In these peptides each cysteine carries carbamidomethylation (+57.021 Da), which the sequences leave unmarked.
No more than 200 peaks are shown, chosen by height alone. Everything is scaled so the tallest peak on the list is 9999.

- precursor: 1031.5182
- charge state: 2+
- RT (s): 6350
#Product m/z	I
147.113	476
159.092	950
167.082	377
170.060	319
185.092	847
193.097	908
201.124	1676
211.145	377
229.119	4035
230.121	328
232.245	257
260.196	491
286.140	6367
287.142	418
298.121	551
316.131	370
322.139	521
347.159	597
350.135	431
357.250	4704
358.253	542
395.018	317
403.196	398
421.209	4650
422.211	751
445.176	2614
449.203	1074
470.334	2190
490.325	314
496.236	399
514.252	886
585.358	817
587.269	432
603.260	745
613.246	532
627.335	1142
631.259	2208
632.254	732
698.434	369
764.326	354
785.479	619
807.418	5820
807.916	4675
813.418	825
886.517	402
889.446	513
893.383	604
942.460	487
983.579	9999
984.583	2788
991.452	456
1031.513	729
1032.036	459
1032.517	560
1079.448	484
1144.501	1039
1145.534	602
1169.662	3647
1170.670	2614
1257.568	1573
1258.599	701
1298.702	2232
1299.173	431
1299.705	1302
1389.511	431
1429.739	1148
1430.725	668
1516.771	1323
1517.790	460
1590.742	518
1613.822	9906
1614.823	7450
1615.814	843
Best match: VEGYPSMEWPTSLDIPLK
P(correct): 99%
Elemental formula: C95H144N20O29S
Mass error: +4.3 ppm
Share of listed intensity explained: 85%
Cleavages seen: 15 of 17
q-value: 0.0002
From protein: RNA polymerase-associated protein CTR9 (CTR9, P89105)
Organism: Saccharomyces cerevisiae
Neutral mass: 2061.022 Da
Fragment annotation:
y1 147.113
W immonium 159.092
int. PS-18 167.082
int. PS 185.092
a2 201.124
int. IP 211.145
b2 229.119
b2 M+1 230.121
y2 260.196
b3 286.140
b3 M+1 287.142
int. EW-18 298.121
int. EW 316.131
int. EGY 350.135
y3 357.250
y3 M+1 358.253
a4 421.209
a4 M+1 422.211
int. PSME 445.176
b4 449.203
y4 470.334
int. PTSLD 514.252
y5 585.358
int. PTSLDI 627.335
int. PSMEW 631.259
b7 764.326
y7 785.479
y14(2+) 807.418
y14(2+) M+1 807.916
y8 886.517
b8 893.383
y9 983.579
y9 M+1 984.583
p(2+) 1031.513
b9 1079.448
y10 1169.662
y10 M+1 1170.670
y11 1298.702
y11 M+1 1299.705
y12 1429.739
y13 1516.771
y14 1613.822
y14 M+1 1614.823
y14 M+2 1615.814

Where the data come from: In terms of species, the sample is from Saccharomyces cerevisiae. Sample details: treatment: anti-FLAG pull-down (bait Xrn1-FLAG); extract: SDS-PAGE in-gel tryptic digest. Enzyme: trypsin. Mass spectrometer: Q Exactive. Fragmentation method: HCD.